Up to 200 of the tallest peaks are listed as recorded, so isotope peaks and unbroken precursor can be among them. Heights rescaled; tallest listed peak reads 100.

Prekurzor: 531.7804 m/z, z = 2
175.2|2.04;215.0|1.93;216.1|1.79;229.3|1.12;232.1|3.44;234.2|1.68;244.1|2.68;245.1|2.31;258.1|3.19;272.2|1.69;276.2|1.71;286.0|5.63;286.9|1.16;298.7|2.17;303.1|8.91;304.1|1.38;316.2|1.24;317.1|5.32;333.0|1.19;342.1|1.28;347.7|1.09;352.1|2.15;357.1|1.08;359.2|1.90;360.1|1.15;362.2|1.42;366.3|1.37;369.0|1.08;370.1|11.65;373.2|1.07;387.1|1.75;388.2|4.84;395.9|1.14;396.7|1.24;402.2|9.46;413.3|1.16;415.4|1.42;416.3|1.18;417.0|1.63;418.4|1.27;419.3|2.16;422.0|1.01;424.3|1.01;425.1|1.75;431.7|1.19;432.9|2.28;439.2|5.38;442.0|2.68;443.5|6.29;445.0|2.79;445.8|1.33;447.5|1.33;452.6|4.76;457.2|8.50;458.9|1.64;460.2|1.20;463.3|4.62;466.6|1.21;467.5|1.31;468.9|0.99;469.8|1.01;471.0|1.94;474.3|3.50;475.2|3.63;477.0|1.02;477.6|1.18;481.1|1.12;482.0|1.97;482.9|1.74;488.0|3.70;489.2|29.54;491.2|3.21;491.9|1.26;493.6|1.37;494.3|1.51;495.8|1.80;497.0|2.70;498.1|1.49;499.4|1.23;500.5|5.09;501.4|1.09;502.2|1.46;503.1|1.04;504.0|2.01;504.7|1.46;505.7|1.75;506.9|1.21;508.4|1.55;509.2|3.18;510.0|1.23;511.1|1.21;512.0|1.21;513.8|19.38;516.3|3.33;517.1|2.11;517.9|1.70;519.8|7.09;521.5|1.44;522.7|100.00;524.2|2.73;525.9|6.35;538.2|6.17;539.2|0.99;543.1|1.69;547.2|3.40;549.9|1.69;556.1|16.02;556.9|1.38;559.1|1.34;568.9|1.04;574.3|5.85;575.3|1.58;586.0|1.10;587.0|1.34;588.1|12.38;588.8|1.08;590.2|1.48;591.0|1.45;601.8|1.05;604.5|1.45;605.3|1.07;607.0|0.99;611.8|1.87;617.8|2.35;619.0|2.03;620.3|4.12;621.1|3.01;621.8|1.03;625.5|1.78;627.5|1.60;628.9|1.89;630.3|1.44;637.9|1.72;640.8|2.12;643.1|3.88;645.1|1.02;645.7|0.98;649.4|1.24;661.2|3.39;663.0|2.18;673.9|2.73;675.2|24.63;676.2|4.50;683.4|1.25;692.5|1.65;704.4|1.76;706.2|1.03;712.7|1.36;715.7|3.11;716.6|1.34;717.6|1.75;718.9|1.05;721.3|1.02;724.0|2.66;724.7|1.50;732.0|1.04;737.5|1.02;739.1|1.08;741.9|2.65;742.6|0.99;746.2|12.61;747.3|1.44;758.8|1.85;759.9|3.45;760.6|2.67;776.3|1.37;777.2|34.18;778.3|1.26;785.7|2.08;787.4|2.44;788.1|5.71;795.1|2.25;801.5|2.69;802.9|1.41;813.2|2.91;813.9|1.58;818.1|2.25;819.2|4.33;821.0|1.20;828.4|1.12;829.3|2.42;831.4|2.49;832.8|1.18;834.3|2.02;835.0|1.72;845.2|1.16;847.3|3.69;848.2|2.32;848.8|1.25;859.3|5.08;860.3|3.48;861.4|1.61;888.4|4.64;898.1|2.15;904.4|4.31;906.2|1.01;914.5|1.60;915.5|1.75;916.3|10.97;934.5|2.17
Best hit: GTGTASVSVAGR
P(correct): 0.99
Next best: none
Calculated mass: 1061.5465 Da | Precursor error: -0.3 ppm | Backbone bonds with an ion: 10 of 11 | Order not shown by the fragments: G1-T2
Assigned peaks: 522.7: precursor-H2O(2+), 489.2: y5, 675.2: y7, 556.1: b7-H2O, 746.2: y8, 588.1: y6, 370.1: b5-H2O, 402.2: y4, 303.1: y3, 457.2: b6-H2O, 574.3: b7, 317.1: b4, 388.2: b5, 888.4: b11, 676.2: y7 iso1, 904.4: y10, 847.3: y9, 475.2: b6, 232.1: y2, 661.2: b8, 831.4: b10, 848.2: y9 iso1, 175.2: y1, 575.3: b7 iso1, 747.3: y8 iso1, 556.9: b7-H2O iso1

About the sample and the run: Peptides were generated by digestion with trypsin. Spectra were acquired by CID fragmentation; the instrument was Orbitrap Fusion Lumos. Fragment masses are of low resolution, good to about 0.5 m/z.